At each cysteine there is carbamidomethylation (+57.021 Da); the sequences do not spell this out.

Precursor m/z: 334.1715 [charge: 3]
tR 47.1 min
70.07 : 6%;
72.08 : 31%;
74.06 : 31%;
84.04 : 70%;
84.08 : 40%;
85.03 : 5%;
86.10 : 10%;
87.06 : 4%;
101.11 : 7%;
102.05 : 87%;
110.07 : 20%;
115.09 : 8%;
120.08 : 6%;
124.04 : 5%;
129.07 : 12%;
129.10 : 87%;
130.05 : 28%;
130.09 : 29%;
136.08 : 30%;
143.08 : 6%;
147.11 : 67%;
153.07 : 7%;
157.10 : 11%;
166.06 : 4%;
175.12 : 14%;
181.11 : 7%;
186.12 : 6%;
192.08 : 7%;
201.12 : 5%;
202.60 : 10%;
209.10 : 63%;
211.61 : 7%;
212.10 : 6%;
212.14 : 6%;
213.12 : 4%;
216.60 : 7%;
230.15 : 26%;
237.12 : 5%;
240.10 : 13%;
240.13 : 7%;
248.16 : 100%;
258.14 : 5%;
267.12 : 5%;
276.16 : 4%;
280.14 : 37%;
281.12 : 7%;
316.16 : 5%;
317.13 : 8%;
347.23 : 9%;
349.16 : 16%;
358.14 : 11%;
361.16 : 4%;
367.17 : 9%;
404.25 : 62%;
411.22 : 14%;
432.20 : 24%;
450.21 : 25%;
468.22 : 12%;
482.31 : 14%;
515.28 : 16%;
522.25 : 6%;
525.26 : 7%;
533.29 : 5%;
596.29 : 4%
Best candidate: AHASTEGVTK
ID confidence: 0.99
Formula: C41H69N13O16; Error: -5.8 ppm; Intensity explained: 72%; Neutral mass: 999.493 Da
Fragment assignments: 72.08 = imm V; 74.06 = y1^2; 84.04 = imm E-18; 84.08 = imm K-17; 101.11 = imm K; 102.05 = imm E; 110.07 = imm H; 129.10 = y1-18; 130.09 = y1-17; 147.11 = y1; 157.10 = internal-GV; 181.11 = a2; 201.12 = internal-VT; 209.10 = b2; 230.15 = y2-18; 248.16 = y2; 258.14 = y5-18^2; 280.14 = b3; 347.23 = y3; 349.16 = b4-18; 367.17 = b4; 404.25 = y4; 450.21 = b5-18; 468.22 = b5; 515.28 = y5-18; 533.29 = y5

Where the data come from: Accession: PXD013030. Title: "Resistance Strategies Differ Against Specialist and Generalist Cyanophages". Conditions of this sample: organism: Synechococcus; treatment: cyanophage infection. The enzyme used for digestion was trypsin. Fragment spectra were generated by HCD and measured on Q Exactive.